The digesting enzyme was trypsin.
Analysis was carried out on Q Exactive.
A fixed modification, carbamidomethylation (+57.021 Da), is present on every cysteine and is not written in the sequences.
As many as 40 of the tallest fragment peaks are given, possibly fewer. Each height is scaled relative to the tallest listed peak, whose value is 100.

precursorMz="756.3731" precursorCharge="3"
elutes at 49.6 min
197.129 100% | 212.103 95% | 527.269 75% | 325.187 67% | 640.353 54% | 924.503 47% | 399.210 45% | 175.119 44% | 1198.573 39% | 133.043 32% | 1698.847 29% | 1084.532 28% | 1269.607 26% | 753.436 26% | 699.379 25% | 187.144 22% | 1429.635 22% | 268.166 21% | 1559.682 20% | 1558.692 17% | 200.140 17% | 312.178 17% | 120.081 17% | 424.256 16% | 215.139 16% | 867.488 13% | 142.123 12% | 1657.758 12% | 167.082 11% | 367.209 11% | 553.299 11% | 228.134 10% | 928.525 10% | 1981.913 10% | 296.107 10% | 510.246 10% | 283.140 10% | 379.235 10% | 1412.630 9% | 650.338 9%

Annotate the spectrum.
175.119 [y1] | 312.178 [y2] | 399.210 [y3] | 527.269 [y4] | 640.353 [y5] | 753.436 [y6] | 867.488 [y7] | 924.503 [y8] | 1084.532 [y9] | 1198.573 [y10] | 1269.607 [y11] | 1429.635 [y12] | 1558.692 [y13] | 1657.758 [y14] | 215.139 [b2] | 510.246 [y4-NH3] | 197.129 [b2-H2O] | 268.166 [b3-H2O] | 187.144 [a2] | 200.140 [internal-NL-CO] | 212.103 [internal-PN] | 228.134 [internal-NL] | 283.140 [internal-APN] | 325.187 [internal-PNL] | 424.256 [internal-PNLV] | 553.299 [internal-PNLVE] | 133.043 [C(cam) immonium] | 1559.682 [y13 iso1]

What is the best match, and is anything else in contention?
LTAPNLVECANCGNLIQSHR
Posterior probability: 0.99

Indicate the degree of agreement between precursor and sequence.
The deviation from the calculated m/z of 756.3722 is +1.2 ppm.

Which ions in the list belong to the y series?
y1, y2, y3, y4, y5, y6, y7, y8, y9, y10, y11, y12, y13 and y14.